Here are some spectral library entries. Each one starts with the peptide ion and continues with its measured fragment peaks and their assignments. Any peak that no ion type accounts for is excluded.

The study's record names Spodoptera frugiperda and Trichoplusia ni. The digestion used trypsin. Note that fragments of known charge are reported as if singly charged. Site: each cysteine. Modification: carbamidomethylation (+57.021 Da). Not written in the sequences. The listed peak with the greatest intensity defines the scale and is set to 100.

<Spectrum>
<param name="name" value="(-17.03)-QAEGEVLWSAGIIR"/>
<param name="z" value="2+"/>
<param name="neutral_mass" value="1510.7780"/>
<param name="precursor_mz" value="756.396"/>
<mz_array>155.081 159.092 169.061 175.119 183.077 185.165 187.071 201.123 213.160 229.118 271.176 286.139 288.203 298.103 312.119 316.114 329.180 342.199 369.140 401.288 458.308 470.188 480.172 498.183 529.345 569.255 597.250 616.377 802.456 915.540 1014.608</mz_array>
<intensity_array>11 4 6 26 13 43 100 4 33 5 9 15 13 28 22 22 9 7 30 4 16 9 6 63 17 6 20 60 82 70 31</intensity_array>
<annotation>"a2" "immonium W" "EG-H2O internal" "y1" "b2" "VL-CO internal" "EG internal" "EV-CO internal" "VL internal" "EV internal" "y2-NH3" "GEV internal" "y2" "EGE-H2O internal" "b3" "EGE internal" "SAGI internal" "EVL internal" "b4" "y3" "y4" "a5" "b5-H2O" "b5" "y5" "a6" "b6" "y6" "y7" "y8" "y9"</annotation>
</Spectrum>
Confidence: firm

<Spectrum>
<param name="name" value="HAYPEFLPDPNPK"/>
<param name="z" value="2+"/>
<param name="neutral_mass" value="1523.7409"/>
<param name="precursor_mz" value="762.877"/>
<mz_array>110.072 120.081 129.102 130.086 136.076 147.113 181.109 184.107 209.103 212.103 213.087 226.155 227.103 235.107 244.166 341.182 354.156 358.209 372.166 374.171 424.181 438.237 455.262 487.256 650.319 667.341 699.334 745.333 858.413 927.496 1070.498 1153.590 1316.653</mz_array>
<intensity_array>50 9 29 10 23 20 34 4 98 19 7 14 11 4 87 6 98 7 31 29 8 11 100 13 7 26 9 4 9 6 7 24 10</intensity_array>
<annotation>"immonium H" "immonium F" "y1-H2O" "y1-NH3" "immonium Y" "y1" "a2" "PN-CO internal" "b2" "PN internal" "PD internal" "y2-H2O" "PE internal" "AY internal" "y2" "y3-NH3" "b3-H2O" "y3" "b3" "PEF internal" "PDPN internal" "y4-NH3" "y4" "PEFL internal" "y6-NH3" "y6" "PEFLPD internal" "b6" "b7" "y8" "b9" "y10" "y11"</annotation>
</Spectrum>
Confidence: firm

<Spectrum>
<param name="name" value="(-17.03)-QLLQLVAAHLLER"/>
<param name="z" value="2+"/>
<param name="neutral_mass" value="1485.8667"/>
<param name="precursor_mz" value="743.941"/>
<mz_array>110.071 158.093 175.119 185.165 197.129 199.181 213.160 214.155 225.123 227.175 242.150 280.141 304.163 310.212 322.187 338.207 355.234 393.224 417.246 438.271 466.267 530.330 566.336 579.354 650.363 667.388 738.426 809.463 908.531 1021.614 1132.651 1149.672</mz_array>
<intensity_array>7 1 28 6 9 2 5 3 2 2 48 2 5 12 2 40 20 2 9 5 43 8 2 21 2 22 31 100 70 42 14 11</intensity_array>
<annotation>"immonium H" "y1-NH3" "y1" "LV-CO internal" "a2" "LL-CO internal" "LV internal" "LQ-CO internal" "b2" "LL internal" "LQ internal" "AAH internal" "y2" "a3" "AHL internal" "b3" "LLQ internal" "AAHL internal" "y3" "a4" "b4" "y4" "y10-H2O++" "b5" "y5-NH3" "y5" "y6" "y7" "y8" "y9" "y10-NH3" "y10"</annotation>
</Spectrum>
Confidence: firm

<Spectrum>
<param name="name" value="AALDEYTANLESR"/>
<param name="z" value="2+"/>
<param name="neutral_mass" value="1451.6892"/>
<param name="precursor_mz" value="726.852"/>
<mz_array>115.087 136.076 143.082 157.134 158.092 175.119 185.129 201.124 215.139 217.082 228.135 229.118 243.134 245.077 245.123 247.108 256.166 262.151 265.118 287.135 300.155 340.149 358.162 371.192 391.194 408.140 429.199 500.237 504.278 601.296 618.322 689.358 772.398 773.384 790.406 935.458 936.448 953.468 1064.499 1082.512 1179.529 1180.521 1197.539 1310.623</mz_array>
<intensity_array>32 18 44 10 4 21 8 12 9 6 4 34 4 24 4 4 13 48 8 4 14 3 15 12 15 7 4 4 13 6 28 54 4 5 100 5 7 89 16 52 6 7 73 10</intensity_array>
<annotation>"a2" "immonium Y" "b2" "AL-CO internal" "y1-NH3" "y1" "AL internal" "LD-CO internal" "LE-CO internal" "ES internal" "NL internal" "LD internal" "LE internal" "DE internal" "y2-NH3" "YT-H2O internal" "b3" "y2" "YT internal" "TAN internal" "ALD internal" "LDE-H2O internal" "LDE internal" "b4" "y3" "DEY internal" "ALDE internal" "b5" "y4" "y5-NH3" "y5" "y6" "y7-H2O" "y7-NH3" "y7" "y8-H2O" "y8-NH3" "y8" "y9-H2O" "y9" "y10-H2O" "y10-NH3" "y10" "y11"</annotation>
</Spectrum>
Confidence: firm

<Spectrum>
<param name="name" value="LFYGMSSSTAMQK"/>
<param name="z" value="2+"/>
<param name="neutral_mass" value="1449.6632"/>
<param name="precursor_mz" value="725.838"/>
<mz_array>120.081 129.102 130.086 136.076 147.113 221.092 233.165 258.145 261.160 368.159 389.183 406.212 477.249 578.299 665.328 752.363 839.391 970.429 1027.455 1190.516</mz_array>
<intensity_array>100 22 15 80 18 11 95 15 43 8 15 20 12 8 11 11 30 10 36 18</intensity_array>
<annotation>"immonium F" "y1-H2O" "y1-NH3" "immonium Y" "y1" "YG internal" "a2" "y2-NH3" "b2" "FYG internal" "y3-NH3" "y3" "y4" "y5" "y6" "y7" "y8" "y9" "y10" "y11"</annotation>
</Spectrum>
Confidence: firm